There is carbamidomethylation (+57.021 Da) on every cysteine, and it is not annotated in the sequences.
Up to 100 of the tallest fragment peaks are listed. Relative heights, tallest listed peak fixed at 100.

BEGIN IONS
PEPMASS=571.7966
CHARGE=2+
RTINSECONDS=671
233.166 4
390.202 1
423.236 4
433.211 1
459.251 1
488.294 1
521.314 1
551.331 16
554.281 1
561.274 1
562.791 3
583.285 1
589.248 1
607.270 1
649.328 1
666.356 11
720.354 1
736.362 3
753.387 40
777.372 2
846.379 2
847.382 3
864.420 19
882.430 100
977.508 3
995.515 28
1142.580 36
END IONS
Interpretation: FIESDKFTR
How sure: confident, 99%
Elemental formula: C52H79N13O16
Monoisotopic mass: 1141.5768 Da
Intensity explained: 94%
Bonds covered: 6 of 8
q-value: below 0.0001
Source protein: Beta-adrenergic receptor kinase 1 (Grk2, Q99MK8)
Location: 165-173
Peaks accounted for: a2 at 233.17, b3 at 390.20, y3 at 423.24, y4 at 551.33, parent-H2O++ at 562.79, y5-NH3 at 649.33, y5 at 666.36, b6 at 720.35, y6-NH3 at 736.36, y6 at 753.39, y7-H2O at 864.42, y7 at 882.43, y8-H2O at 977.51, y8 at 995.52, parent at 1142.58

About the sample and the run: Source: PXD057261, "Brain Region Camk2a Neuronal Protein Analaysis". Derived from Mus musculus. Brain tissue sonicated in urea/SDS lysis buffer, lipid and nucleic acid removal, pre-clearing, enrichment of azide-labelled proteins on DBCO agarose beads, digestion, desalting; nanoElute C18 25 cm, 32 min gradient, timsTOF Pro DDA-PASEF. Sample conditions: extract: BONCAT-labelled protein enrichment (DBCO beads). Enzymatic digestion was performed using trypsin. The spectra were recorded on timsTOF Pro.